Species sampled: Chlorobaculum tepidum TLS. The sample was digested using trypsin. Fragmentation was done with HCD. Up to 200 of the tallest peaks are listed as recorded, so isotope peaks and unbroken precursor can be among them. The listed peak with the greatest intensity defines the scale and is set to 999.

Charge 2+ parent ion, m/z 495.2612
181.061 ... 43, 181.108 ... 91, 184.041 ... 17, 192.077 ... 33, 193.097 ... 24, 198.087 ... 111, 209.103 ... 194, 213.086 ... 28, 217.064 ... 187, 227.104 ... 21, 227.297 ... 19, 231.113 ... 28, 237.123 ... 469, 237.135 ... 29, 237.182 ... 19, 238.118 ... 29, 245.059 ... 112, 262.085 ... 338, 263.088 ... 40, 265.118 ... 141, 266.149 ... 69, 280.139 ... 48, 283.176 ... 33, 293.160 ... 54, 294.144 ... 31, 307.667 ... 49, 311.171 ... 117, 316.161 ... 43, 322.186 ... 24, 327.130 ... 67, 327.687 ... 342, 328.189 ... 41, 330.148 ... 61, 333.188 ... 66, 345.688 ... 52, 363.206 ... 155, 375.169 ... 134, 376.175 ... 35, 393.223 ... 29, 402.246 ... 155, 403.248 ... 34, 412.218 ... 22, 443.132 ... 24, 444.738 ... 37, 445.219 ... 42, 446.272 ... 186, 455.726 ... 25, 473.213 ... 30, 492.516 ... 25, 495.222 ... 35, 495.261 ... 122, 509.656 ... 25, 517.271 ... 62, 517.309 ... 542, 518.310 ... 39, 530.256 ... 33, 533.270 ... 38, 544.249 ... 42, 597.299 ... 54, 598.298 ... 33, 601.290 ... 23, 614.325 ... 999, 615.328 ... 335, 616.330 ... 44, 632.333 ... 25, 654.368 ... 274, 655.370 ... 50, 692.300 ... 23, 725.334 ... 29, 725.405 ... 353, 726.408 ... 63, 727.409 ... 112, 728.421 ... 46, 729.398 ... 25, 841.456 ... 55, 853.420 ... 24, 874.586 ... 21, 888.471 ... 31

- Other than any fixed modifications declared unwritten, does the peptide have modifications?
  No, none to report.

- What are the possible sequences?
  TYAHAISAR, probability 0.99

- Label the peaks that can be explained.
  181.108 = int. AH-CO; 209.103 = int. AH; 237.123 = a_2; 265.118 = b_2; 280.139 = int. AHA; 316.161 = y_3-NH3; 322.186 = int. HAI; 327.687 = y_6++; 328.189 = y_6++ isotope; 333.188 = y_3; 363.206 = y_7++; 393.223 = int. AHAI; 444.738 = y_8++; 445.219 = a_4; 446.272 = y_4; 473.213 = b_4; 495.261 = p++; 517.309 = y_5; 518.310 = y_5 isotope; 544.249 = b_5; 654.368 = y_6; 655.370 = y_6 isotope; 725.405 = y_7; 726.408 = y_7 isotope; 888.471 = y_8